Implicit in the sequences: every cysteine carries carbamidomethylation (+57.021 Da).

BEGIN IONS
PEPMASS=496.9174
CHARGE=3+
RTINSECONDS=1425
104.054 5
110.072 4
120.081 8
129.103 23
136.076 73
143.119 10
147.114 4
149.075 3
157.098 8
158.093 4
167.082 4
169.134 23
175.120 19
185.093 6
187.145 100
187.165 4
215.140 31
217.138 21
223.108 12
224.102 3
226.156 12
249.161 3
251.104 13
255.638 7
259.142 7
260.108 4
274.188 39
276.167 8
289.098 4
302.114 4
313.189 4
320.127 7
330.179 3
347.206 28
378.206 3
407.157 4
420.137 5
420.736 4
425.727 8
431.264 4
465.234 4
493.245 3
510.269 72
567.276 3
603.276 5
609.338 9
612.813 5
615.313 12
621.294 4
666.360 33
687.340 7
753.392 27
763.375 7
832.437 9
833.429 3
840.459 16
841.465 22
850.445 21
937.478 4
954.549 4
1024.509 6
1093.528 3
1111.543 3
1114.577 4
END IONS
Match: TLYSSSPSGVYATR (almost certain)
PTMs: none | Mass error: +3.2 ppm | Share of listed intensity explained: 67% | Bond coverage: 12 of 13 | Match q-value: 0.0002 | From protein: Vimentin (VIM, F7B5C4) | Residues: 51-64 | Order not fixed by the main ion series: T1-L2
Fragment ions: [(175.120, "y1"), (276.167, "y2"), (347.206, "y3"), (510.269, "y4"), (255.638, "y4(2+)"), (609.338, "y5"), (666.360, "y6"), (753.392, "y7"), (850.445, "y8"), (425.727, "y8(2+)"), (937.478, "y9"), (1024.509, "y10"), (1111.543, "y11"), (215.140, "b2"), (378.206, "b3"), (465.234, "b4"), (158.093, "y1-NH3"), (259.142, "y2-NH3"), (330.179, "y3-NH3"), (493.245, "y4-NH3"), (832.437, "y8-H2O"), (1093.528, "y11-H2O"), (621.294, "b6-H2O"), (187.145, "a2"), (129.103, "internal GV-CO"), (157.098, "internal GV"), (167.082, "internal SP-H2O"), (185.093, "internal SP"), (223.108, "internal YS-CO"), (251.104, "internal YS"), (136.076, "Imm-Y")]

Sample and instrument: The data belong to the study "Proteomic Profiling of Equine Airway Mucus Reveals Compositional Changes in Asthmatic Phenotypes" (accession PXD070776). Taxonomy: Equus caballus. Conditions of this sample: material: airway mucus from bronchoalveolar lavage fluid; extract: Alcian Blue precipitated mucus pellet, FASP tryptic digest. Enzyme: trypsin. Fragmentation by HCD; spectra measured on Q Exactive HF.